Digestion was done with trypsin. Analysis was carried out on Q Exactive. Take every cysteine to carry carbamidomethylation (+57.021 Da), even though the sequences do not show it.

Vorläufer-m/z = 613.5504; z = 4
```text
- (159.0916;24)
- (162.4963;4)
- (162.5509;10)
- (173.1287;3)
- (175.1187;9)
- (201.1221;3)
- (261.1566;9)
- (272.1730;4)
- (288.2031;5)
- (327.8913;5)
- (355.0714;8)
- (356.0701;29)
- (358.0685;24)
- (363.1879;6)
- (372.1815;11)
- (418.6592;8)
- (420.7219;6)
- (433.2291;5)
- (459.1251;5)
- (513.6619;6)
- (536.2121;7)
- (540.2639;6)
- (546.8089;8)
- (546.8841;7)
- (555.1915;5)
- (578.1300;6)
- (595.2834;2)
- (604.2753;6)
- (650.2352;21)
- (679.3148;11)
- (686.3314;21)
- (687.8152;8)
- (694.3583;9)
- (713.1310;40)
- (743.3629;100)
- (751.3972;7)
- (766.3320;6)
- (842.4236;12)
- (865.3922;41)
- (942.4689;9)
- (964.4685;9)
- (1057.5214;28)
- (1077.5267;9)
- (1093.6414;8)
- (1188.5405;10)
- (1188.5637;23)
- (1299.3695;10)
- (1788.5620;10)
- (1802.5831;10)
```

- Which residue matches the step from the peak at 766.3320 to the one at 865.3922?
  The residue mass of valine (V) is 99.0684, which matches the gap of 99.0602.

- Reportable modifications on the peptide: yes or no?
  Nope.

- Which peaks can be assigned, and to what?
  immonium W = 159.0916, int TV-CO = 173.1287, y1 = 175.1187, int TV = 201.1221, y6 2+ = 372.1815, y11-NH3 2+ = 679.3148, y5 = 686.3314, y11 2+ = 687.8152, y6 = 743.3629, b6 = 766.3320, y7 = 842.4236, b7 = 865.3922, b8 = 964.4685, y9 = 1057.5214, b9 = 1077.5267, y10 = 1188.5637

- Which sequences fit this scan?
  YTDKEEVVLWMNTVGPYHNR [0.99]

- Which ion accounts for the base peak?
  What appears at m/z 743.3629 is y6, namely the last 6 residues (GPYHNR), charge 1+.

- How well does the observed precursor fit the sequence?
  Referenced to the computed m/z of 613.5495, the error is +1.5 ppm.

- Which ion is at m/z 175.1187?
  It is y1 at m/z 175.1187: the last residue (R), charge 1+.

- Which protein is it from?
  Transmembrane 9 superfamily member (LOC113112890, A0A6P6QQJ0, Carassius auratus), residues 32 to 51; the same sequence is also encoded elsewhere (other genes: 2).